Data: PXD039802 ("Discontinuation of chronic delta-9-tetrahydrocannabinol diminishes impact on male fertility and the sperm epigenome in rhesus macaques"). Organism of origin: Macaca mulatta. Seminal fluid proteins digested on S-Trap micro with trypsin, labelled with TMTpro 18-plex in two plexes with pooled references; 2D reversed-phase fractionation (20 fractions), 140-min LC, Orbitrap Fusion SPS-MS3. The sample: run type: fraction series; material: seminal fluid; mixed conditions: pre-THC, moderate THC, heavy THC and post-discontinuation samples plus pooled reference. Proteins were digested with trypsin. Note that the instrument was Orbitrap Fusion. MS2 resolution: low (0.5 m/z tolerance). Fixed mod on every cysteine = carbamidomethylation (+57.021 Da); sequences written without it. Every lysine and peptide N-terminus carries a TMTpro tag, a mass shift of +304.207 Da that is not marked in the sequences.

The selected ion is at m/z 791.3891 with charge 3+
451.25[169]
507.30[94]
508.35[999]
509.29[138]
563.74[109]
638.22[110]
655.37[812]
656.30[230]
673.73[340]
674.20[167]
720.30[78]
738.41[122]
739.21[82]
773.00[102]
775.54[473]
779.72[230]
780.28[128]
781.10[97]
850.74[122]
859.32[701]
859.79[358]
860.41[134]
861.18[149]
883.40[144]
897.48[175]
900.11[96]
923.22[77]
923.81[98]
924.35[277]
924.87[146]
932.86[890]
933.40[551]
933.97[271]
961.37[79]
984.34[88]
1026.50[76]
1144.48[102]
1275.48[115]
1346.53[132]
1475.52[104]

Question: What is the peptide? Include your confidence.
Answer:
* ADAGTYTCMAENQFGK (secure)

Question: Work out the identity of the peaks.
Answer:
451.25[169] y1
507.30[94] ?
508.35[999] y2
509.29[138] y2 isotope
563.74[109] b8-H2O++
638.22[110] b9++
655.37[812] y3
656.30[230] y3 isotope
673.73[340] b10++
674.20[167] ?
720.30[78] b5
738.41[122] b11++
739.21[82] ?
773.00[102] ?
775.54[473] ?
779.72[230] ?
780.28[128] ?
781.10[97] ?
850.74[122] ?
859.32[701] b13++
859.79[358] ?
860.41[134] ?
861.18[149] ?
883.40[144] b6
897.48[175] y5
900.11[96] ?
923.22[77] ?
923.81[98] b14-H2O++
924.35[277] ?
924.87[146] ?
932.86[890] b14++
933.40[551] ?
933.97[271] ?
961.37[79] b15++
984.34[88] b7
1026.50[76] y6
1144.48[102] b8
1275.48[115] b9
1346.53[132] b10
1475.52[104] b11

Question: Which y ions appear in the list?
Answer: y1, y2, y3, y5 and y6.